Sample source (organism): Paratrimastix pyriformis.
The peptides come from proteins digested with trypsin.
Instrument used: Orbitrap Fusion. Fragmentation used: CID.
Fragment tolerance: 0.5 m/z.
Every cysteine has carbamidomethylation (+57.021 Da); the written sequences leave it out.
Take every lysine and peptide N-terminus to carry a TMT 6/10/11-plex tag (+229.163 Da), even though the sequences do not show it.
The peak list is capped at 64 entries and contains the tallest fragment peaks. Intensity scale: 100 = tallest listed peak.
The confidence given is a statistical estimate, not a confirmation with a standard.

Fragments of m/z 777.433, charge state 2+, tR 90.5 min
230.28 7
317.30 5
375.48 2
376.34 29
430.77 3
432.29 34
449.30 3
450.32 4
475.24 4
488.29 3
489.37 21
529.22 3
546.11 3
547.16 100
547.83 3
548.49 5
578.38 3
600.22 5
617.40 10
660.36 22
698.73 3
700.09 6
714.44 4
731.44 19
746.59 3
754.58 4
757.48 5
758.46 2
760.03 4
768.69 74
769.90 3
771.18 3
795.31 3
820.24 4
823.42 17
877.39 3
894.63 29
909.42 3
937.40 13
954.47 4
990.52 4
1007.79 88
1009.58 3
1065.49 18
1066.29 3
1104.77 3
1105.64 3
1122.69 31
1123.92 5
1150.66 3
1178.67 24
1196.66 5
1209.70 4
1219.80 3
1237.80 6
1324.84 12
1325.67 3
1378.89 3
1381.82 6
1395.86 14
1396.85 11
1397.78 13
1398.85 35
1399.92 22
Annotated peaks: y1 +K (376.34), y2 +L (489.37), y3 +Q (617.40), y4 +N (731.44), y5 +Y (894.63), y6 +I (1007.79), y7 +D (1122.69), y8 +D (1237.80), b1 +S (317.30), b2 +D (432.29), b3 +D (547.16), b4 +I (660.36), b5 +Y (823.42), b6 +N (937.40), b7 +Q (1065.49), b8 +L (1178.67), y4-NH3 (714.44), y6-NH3 (990.52), y7-H2O (1104.77), y7-NH3 (1105.64), y8-H2O (1219.80), b3-H2O (529.22), a8 (1150.66), prec-H2O(2+) (768.69)
Likeliest peptide: SDDIYNQLK, 0.99
Molecular formula: C63[13C]8H114N14[15N]2O22
Monoisotopic mass: 1552.8503 Da
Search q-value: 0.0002
Species: Paratrimastix pyriformis
Precursor neutral mass: 1552.851 Da
Order not fixed by the main ion series: none